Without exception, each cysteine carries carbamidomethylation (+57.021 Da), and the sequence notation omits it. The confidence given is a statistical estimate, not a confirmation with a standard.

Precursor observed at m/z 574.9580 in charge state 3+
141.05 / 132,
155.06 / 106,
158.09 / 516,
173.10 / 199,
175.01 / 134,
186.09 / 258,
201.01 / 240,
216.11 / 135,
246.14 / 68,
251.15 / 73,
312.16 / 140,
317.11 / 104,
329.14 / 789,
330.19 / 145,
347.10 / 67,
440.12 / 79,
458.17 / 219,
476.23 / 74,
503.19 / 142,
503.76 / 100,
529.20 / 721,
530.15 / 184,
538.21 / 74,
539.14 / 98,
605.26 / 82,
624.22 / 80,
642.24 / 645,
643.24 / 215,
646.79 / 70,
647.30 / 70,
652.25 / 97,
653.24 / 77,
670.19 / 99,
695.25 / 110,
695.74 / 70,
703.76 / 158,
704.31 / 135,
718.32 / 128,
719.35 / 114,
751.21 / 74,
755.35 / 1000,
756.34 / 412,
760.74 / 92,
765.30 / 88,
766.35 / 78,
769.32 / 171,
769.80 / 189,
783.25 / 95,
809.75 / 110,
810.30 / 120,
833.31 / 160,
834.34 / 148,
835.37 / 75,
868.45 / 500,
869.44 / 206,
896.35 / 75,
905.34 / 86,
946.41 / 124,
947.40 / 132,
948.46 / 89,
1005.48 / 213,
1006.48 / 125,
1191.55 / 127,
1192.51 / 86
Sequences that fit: {"NAMNTGEHLLIAEPGR": 0.99}
Modified residues: none
Calculated monoisotopic mass: 1721.8519 Da
Error: +0.2 ppm
Share of listed intensity explained: 63%
Bond coverage: 12 of 15
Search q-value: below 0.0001
Taxon: Trichodesmium erythraeum
Assigned peaks:
  158.09 a2
  175.01 y1
  186.09 b2
  317.11 b3
  329.14 y3
  440.12 y4-H2O
  458.17 y4
  503.19 y9(2+)
  529.20 y5
  530.15 y5 iso1
  624.22 b12-H2O(2+) or y6-H2O
  642.24 y6
  643.24 y6 iso1
  646.79 y12(2+)
  703.76 y13(2+)
  718.32 b7
  755.35 y7
  756.34 y7 iso1
  769.80 y14(2+)
  868.45 y8
  869.44 y8 iso1
  1005.48 y9
  1006.48 y9 iso1
  1191.55 y11
  1192.51 y11 iso1

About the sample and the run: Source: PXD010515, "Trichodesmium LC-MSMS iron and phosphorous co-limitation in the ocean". The sample comes from Trichodesmium erythraeum IMS101. Recorded for this sample: strain: IMS101. Digested with trypsin. Instrument used: Orbitrap Fusion. Fragment tolerance: 0.5 m/z.